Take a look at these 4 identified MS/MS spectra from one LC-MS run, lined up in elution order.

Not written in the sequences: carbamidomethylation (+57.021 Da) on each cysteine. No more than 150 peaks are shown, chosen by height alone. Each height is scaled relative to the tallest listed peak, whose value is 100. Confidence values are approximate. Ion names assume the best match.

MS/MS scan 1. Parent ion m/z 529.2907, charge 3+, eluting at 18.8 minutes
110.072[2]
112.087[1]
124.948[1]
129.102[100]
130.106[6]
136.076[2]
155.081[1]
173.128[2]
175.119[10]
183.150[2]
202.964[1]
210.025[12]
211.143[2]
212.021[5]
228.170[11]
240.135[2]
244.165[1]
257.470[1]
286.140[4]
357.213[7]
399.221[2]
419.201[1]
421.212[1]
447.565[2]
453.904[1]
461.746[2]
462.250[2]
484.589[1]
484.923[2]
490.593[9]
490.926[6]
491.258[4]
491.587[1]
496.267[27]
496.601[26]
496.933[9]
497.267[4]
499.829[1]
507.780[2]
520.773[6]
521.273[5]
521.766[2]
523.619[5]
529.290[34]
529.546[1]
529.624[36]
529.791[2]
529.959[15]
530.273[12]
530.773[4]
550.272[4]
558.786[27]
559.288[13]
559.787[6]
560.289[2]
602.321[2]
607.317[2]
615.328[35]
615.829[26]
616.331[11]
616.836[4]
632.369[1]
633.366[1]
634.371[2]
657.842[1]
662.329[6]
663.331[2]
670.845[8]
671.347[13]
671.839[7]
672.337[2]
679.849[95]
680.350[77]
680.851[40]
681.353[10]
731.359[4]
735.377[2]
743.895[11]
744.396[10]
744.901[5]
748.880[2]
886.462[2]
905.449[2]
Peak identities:
y1 +R: 175.12
y7^2: 461.75
y9^2 +GH: 558.79
y10^2 +L: 615.33
y11^2 +E: 679.85
y12^2 +K: 743.90
y12^3: 496.27
b2 +VK: 228.17
b3 +E: 357.21
y8-NH3^2: 521.77
y9-NH3^2: 550.27
y11-H2O^2: 670.85
y12-NH3^2: 735.38
b2-NH3: 211.14
precursor-NH3^3: 523.62
precursor^3: 529.29
imm. H: 110.07
imm. R-NH3: 112.09
y7^2 13C: 462.25
y12^3 13C: 496.60
y12^3 13C2: 496.93
y12^3 13C3: 497.27
precursor^3 13C: 529.62
precursor^3 13C2: 529.96
y9^2 13C: 559.29
y9^2 13C2: 559.79
y9^2 13C3: 560.29
y10^2 13C: 615.83
y10^2 13C2: 616.33
y10^2 13C3: 616.84
y11^2 13C: 680.35
y11^2 13C2: 680.85
y11^2 13C3: 681.35
y12^2 13C: 744.40
y12^2 13C2: 744.90
Leading candidate: VKELGHSTQQFRR
Chance of being right: 99%
Calculated mass: 1584.8485 Da
Matched intensity: 69%

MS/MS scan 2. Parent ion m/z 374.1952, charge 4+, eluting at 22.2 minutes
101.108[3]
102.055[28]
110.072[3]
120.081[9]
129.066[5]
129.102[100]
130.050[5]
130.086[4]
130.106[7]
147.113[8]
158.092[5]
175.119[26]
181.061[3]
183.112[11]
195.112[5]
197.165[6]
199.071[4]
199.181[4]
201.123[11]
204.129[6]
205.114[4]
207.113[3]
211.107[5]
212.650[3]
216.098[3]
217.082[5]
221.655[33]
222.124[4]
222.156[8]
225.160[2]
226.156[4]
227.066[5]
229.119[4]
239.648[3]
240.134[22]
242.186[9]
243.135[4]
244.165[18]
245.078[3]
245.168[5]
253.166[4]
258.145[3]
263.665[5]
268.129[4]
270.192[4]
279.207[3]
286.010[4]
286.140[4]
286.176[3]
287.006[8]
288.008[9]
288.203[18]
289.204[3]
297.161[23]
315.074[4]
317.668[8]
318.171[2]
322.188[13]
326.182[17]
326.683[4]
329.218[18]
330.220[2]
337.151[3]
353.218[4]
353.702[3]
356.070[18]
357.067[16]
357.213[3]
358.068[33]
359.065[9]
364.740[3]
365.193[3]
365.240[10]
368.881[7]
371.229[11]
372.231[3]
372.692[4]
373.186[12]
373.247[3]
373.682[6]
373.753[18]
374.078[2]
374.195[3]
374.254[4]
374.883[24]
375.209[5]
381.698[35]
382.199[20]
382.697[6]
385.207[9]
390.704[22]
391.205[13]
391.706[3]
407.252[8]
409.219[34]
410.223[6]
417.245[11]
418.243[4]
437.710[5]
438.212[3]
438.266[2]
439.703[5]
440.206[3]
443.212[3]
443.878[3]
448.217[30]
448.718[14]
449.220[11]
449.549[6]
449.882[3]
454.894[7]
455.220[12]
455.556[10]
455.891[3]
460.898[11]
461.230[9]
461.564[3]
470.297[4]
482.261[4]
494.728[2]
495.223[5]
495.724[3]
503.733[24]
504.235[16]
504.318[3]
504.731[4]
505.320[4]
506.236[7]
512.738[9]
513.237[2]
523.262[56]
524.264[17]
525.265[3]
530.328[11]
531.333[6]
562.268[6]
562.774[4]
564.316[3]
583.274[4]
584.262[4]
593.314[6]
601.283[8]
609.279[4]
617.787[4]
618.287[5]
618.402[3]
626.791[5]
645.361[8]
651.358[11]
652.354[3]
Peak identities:
y1 +R: 175.12
y2 +F: 322.19
y3 +S: 409.22
y3^2: 205.11
y4 +N: 523.26
y5 +K: 651.36
y5^2: 326.18
y6^2 +E: 390.70
y7^2 +D: 448.22
y8^2 +E: 512.74
y9^2 +V: 562.27
y10^2 +Q[Deamidated]: 626.79
y11^3 +K: 460.90
b2 +LK: 242.19
b3 +Q[Deamidated]: 371.23
b4 +V: 470.30
y1-NH3: 158.09
y4-NH3: 506.24
y5-NH3^2: 317.67
y6-H2O^2: 381.70
y7-NH3^2: 439.70
y8-H2O^2: 503.73
y10-H2O^2: 617.79
b2-NH3: 225.16
b3-H2O: 353.22
precursor^4: 374.20
KQ[Deamidated]V internal: 357.21
imm. K: 101.11
imm. E: 102.06
imm. F: 120.08
y5-NH3^2 13C: 318.17
y5^2 13C: 326.68
b3 13C: 372.23
y6-H2O^2 13C: 382.20
y6-H2O^2 13C2: 382.70
y6^2 13C: 391.21
y6^2 13C2: 391.71
y3 13C: 410.22
y7-NH3^2 13C: 440.21
y7^2 13C: 448.72
y7^2 13C2: 449.22
y11^3 13C: 461.23
y11^3 13C2: 461.56
y8-H2O^2 13C: 504.24
y8^2 13C: 513.24
y4 13C: 524.26
y4 13C2: 525.27
y9^2 13C: 562.77
y10-H2O^2 13C: 618.29
Leading candidate: LKQ[Deamidated]VEDEKNSFR
Chance of being right: 99%
Calculated mass: 1492.7522 Da
Matched intensity: 41%

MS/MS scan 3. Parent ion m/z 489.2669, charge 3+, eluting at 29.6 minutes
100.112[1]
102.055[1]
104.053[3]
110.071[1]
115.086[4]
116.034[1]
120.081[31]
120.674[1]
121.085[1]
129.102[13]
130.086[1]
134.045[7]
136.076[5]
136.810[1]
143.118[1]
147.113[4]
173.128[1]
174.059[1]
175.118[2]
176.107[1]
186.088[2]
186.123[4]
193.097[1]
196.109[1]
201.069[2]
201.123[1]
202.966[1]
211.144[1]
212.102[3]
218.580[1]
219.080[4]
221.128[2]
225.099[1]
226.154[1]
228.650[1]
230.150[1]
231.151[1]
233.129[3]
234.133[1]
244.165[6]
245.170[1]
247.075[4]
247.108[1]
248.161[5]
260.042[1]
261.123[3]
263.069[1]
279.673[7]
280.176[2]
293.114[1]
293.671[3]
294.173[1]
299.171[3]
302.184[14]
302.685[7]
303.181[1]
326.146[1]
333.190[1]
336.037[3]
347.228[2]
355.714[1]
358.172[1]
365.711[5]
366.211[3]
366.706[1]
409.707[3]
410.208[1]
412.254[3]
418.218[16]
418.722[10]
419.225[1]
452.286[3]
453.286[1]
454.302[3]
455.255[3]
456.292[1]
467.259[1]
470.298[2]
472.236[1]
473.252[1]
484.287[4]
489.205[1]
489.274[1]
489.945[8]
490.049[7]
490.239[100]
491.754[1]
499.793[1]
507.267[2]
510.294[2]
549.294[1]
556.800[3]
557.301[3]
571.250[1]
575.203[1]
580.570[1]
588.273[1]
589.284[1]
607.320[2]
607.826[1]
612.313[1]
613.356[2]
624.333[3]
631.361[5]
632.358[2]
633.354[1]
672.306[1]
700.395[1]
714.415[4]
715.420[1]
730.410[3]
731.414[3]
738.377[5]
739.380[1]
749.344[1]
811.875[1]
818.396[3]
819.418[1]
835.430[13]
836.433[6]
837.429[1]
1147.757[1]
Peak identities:
y1 +K: 147.11
y2 +T: 248.16
y3 +V: 347.23
y4 +Y: 510.29
y5 +N: 624.33
y6 +N: 738.38
y7 +P: 835.43
y7^2: 418.22
y8^2 +F: 491.75
b2 +GK: 186.12
b5 +QGL: 484.29
b6 +F: 631.36
y1-H2O: 129.10
y1-NH3: 130.09
y2-H2O: 230.15
y7-NH3: 818.40
y7-NH3^2: 409.71
b5-NH3: 467.26
a5: 456.29
VT-CO internal: 173.13
QG internal: 186.09
VT internal: 201.12
PN internal: 212.10
QGL internal: 299.17
PNN internal: 326.15
PNNY internal: 489.21
PNNYV internal: 588.27
imm. F: 120.08
imm. Y: 136.08
imm. F 13C: 121.09
y7-NH3^2 13C: 410.21
y7^2 13C: 418.72
y7^2 13C2: 419.23
b6 13C: 632.36
y6 13C: 739.38
y7 13C: 836.43
Leading candidate: GKQGLFPNNYVTK
Chance of being right: 99%
Calculated mass: 1464.7725 Da
Matched intensity: 37%

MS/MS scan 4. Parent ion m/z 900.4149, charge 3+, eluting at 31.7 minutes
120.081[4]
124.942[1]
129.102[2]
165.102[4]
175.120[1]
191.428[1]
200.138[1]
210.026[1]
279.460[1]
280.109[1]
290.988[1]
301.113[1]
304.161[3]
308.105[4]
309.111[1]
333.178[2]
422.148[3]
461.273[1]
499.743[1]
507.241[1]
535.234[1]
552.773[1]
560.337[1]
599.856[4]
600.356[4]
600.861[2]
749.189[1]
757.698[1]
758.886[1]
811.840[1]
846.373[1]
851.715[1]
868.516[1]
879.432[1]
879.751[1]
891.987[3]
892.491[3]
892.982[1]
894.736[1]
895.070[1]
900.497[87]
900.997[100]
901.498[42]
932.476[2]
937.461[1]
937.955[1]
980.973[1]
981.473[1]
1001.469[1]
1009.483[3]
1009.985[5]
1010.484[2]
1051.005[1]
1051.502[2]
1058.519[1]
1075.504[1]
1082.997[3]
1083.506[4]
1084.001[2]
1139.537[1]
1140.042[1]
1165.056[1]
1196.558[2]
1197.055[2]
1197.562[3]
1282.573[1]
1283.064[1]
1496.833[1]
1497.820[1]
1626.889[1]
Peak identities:
y3 +GEK: 333.18
y4 +K: 461.27
y5 +V: 560.34
y13^2: 758.89
y17^2: 937.46
y18^2 +S: 980.97
y19^2 +G: 1009.48
y20^2 +M[Oxidation]: 1083.00
y21^2 +I: 1139.54
y22^2 +N: 1196.56
b2 +FC: 308.11
b3 +N: 422.15
b4 +I: 535.23
y1-H2O: 129.10
y20-CH4SO^2: 1051.01
a2: 280.11
a4: 507.24
precursor-NH3^3: 894.74
imm. F: 120.08
b2 13C: 309.11
precursor-NH3^3 13C: 895.07
y17^2 13C: 937.96
y18^2 13C: 981.47
y19^2 13C: 1009.99
y19^2 13C2: 1010.48
y20^2 13C: 1083.51
y20^2 13C2: 1084.00
y21^2 13C: 1140.04
y22^2 13C: 1197.06
y22^2 13C2: 1197.56
Leading candidate: FCNIM[Oxidation]GSSNGVDQEHFSNVVKGEK
Chance of being right: 90%
Calculated mass: 2698.2116 Da
Matched intensity: 16%

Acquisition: In terms of species, the sample is from Homo sapiens. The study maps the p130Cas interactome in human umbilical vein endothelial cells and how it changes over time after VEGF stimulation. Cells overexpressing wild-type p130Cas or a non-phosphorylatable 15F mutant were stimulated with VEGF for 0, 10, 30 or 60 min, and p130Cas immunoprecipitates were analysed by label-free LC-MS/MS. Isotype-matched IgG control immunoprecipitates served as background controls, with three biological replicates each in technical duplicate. Sample details: strain: HUVEC; material: endothelial cell lysate immunoprecipitate; genotype: p130Cas 15F mutant overexpression; treatment: VEGF; time: 10 min; extract: p130Cas IP; method: nanoLC-MS/MS Q Exactive, label-free DDA. The digest was prepared with trypsin. Fragmentation was carried out by HCD.